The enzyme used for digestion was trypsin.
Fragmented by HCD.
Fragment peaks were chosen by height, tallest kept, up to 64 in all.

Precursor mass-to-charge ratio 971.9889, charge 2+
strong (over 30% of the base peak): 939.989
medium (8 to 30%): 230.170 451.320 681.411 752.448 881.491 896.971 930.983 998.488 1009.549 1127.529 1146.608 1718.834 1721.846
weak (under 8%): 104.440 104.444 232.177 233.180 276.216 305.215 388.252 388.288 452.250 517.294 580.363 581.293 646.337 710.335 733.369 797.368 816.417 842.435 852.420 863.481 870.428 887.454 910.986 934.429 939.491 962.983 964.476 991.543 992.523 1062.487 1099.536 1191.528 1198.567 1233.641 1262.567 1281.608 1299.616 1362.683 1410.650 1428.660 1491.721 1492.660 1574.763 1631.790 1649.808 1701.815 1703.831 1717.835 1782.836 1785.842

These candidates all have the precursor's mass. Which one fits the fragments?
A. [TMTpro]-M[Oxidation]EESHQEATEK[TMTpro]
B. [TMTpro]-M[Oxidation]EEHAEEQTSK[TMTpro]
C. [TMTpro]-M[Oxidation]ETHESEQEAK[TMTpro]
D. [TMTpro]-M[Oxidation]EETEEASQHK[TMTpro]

Answer: A ([TMTpro]-M[Oxidation]EESHQEATEK[TMTpro]).

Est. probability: 99%
Identified fragments: 939.99 precursor-CH4SO++; 451.32 y1+; 752.45 y4+; 881.49 y5+; 681.41 y3+; 1009.55 y6+; 1127.53 b7-CH4SO+; 998.49 b6-CH4SO+; 1146.61 y7+; 646.34 b3-CH4SO+; 580.36 y2+; 870.43 b5-CH4SO+; 1233.64 y8+; 305.22 whole tag; 733.37 b4-CH4SO+; 1198.57 b8-CH4SO+; 1428.66 b10-CH4SO+; 517.29 b2-CH4SO+; 934.43 b5+; 710.34 b3+; 452.25 b1+; 1191.53 b7+; 797.37 b4+; 962.98 precursor-H2O++; 1262.57 b8+; 1491.72 y10+; 1062.49 b6+; 1299.62 b9-CH4SO+; 992.52 y6-NH3+; 1362.68 y9+; 1492.66 b10+; 581.29 b2+; 863.48 y5-H2O+; 991.54 y6-H2O+